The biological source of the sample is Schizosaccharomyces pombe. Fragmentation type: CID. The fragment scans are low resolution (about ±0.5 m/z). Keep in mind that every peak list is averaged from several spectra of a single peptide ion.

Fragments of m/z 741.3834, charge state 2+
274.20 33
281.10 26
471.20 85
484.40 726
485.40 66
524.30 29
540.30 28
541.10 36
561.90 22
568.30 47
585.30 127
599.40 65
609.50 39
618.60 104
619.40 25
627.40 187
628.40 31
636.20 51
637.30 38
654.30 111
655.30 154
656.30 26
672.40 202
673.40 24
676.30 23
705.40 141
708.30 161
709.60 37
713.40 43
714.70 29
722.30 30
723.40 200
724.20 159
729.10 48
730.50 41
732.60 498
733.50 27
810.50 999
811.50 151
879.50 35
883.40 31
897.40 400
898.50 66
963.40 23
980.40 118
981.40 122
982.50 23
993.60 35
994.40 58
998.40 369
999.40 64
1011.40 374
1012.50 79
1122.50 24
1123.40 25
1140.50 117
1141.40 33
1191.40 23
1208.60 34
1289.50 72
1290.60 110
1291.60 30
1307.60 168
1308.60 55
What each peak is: 274.20 (y2) | 471.20 (b4) | 484.40 (y4) | 485.40 (y4 isotope) | 568.30 (b5-NH3) | 585.30 (b5) | 599.40 (y5) | 627.40 (y11++) | 654.30 (b6-H2O) | 655.30 (b6-NH3) | 656.30 (b6-NH3 isotope) | 672.40 (b6) | 673.40 (b6 isotope) | 713.40 (y6) | 732.60 (parent-H2O++) | 810.50 (y7) | 811.50 (y7 isotope) | 879.50 (y8-H2O) | 883.40 (b8) | 897.40 (y8) | 898.50 (y8 isotope) | 980.40 (b9-H2O) | 981.40 (b9-NH3) | 982.50 (b9-NH3 isotope) | 994.40 (y9-NH3) | 998.40 (b9) | 999.40 (b9 isotope) | 1011.40 (y9) | 1012.50 (y9 isotope) | 1122.50 (y10-H2O) | 1123.40 (y10-NH3) | 1140.50 (y10) | 1141.40 (y10 isotope) | 1208.60 (b11) | 1289.50 (b12-H2O) | 1290.60 (b12-NH3) | 1291.60 (b12-NH3 isotope) | 1307.60 (b12) | 1308.60 (b12 isotope)
Ranking:
1) LDIENSPNDPLVR (confidence 99%)
PTMs: none; Share of listed intensity explained: 81%; From protein: Plasma membrane proteolipid 31 (pmp31, O74837); Organism: Schizosaccharomyces pombe